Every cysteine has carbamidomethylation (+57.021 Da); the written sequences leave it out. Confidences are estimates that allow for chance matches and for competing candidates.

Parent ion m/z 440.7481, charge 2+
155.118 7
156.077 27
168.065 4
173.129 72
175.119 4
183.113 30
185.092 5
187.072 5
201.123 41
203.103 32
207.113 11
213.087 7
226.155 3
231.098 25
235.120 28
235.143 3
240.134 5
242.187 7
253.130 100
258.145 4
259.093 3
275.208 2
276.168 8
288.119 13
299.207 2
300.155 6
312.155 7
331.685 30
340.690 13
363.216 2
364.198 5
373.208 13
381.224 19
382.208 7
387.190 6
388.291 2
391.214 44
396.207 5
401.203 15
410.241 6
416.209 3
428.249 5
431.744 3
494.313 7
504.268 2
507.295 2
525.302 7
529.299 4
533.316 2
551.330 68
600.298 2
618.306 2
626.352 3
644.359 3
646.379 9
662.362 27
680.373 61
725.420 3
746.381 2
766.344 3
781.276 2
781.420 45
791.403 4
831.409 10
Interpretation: VTEGLKPH (near certain)
Modifications: none | Mass error: +0.3 ppm | Matched intensity: 85% | Precursor neutral mass: 879.482 Da
Explained peaks:
y_1 156.077
a_2 173.129
b_2-H2O 183.113
internal EG 187.072
b_2 201.123
internal TE-CO 203.103
internal TE-H2O 213.087
internal KP 226.155
internal TE 231.098
y_2-H2O 235.120
internal LK 242.187
y_2 253.130
y_5²⁺ 276.168
internal TEG 288.119
internal GLK 299.207
internal EGL 300.155
b_3-H2O 312.155
y_6-H2O²⁺ 331.685
y_6²⁺ 340.690
b_7²⁺ 363.216
y_3-NH3 364.198
y_3 381.224
y_7-H2O²⁺ 382.208
b_4 387.190
y_7²⁺ 391.214
internal TEGL 401.203
internal EGLK 428.249
parent-H2O²⁺ 431.744
y_4 494.313
y_5 551.330
y_6-H2O 662.362
y_6 680.373
b_7 725.420
y_7 781.420

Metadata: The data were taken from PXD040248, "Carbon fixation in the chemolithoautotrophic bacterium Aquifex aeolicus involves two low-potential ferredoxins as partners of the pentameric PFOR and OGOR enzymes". In terms of species, the sample is from Aquifex aeolicus. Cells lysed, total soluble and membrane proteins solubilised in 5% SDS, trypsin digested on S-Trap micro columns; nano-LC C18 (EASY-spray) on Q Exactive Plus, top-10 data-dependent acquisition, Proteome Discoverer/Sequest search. Proteins were cut into peptides with trypsin. Fragmentation was done with HCD.